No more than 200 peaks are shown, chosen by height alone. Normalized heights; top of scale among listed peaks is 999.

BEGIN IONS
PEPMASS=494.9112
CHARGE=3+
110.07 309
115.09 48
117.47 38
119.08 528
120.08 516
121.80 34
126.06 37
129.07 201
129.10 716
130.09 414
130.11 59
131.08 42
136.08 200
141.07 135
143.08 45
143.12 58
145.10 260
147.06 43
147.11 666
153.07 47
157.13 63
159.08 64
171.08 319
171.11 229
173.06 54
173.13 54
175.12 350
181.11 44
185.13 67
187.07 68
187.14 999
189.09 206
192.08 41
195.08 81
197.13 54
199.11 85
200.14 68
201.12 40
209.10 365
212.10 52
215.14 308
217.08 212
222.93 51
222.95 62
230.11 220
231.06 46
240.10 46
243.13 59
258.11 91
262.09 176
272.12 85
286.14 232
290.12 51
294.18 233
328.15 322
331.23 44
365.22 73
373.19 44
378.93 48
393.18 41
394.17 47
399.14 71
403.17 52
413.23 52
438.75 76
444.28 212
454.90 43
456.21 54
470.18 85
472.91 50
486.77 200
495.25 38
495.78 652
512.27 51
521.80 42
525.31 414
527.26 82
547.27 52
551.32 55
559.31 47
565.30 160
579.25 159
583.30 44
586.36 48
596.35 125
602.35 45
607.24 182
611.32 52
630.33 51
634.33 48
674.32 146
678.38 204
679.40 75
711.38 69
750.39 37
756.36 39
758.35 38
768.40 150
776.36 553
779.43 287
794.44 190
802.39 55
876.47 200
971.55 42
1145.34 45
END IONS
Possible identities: {"TC(cam)HAHPTLAEAFK": 0.99}
Error: +2.2 ppm
Share of listed intensity explained: 31%
Bonds covered: 10 of 12
Organism: Verticillium dahliae
Residues whose order the peaks leave open: T1-C2, A9-E10
Peak labels: 147.11 y1+, 294.18 y2+, 365.22 y3+, 565.30 y5+, 678.38 y6+, 779.43 y7+, 876.47 y8+, 438.75 y8++, 611.32 y11++, 262.09 b2+, 399.14 b3+, 470.18 b4+, 607.24 b5+, 403.17 b7++, 129.10 y1-H2O+, 130.09 y1-NH3+, 394.17 b7-H2O++, 579.25 a5+, 272.12 int. AEA, 512.27 int. PTLAE, 110.07 H immonium, 120.08 F immonium, 130.11 y1-H2O+ isotope

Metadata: Sample from Verticillium dahliae JR2. Experimental condition: strain: JR2; material: mycelium; medium: simulated xylem medium; time: 2 days; extract: GFP pull-down eluate. Digestion was done with trypsin. The instrument in this experiment was Q Exactive HF. Processing: isotope clusters collapsed and converted to charge 1; other peaks left as measured.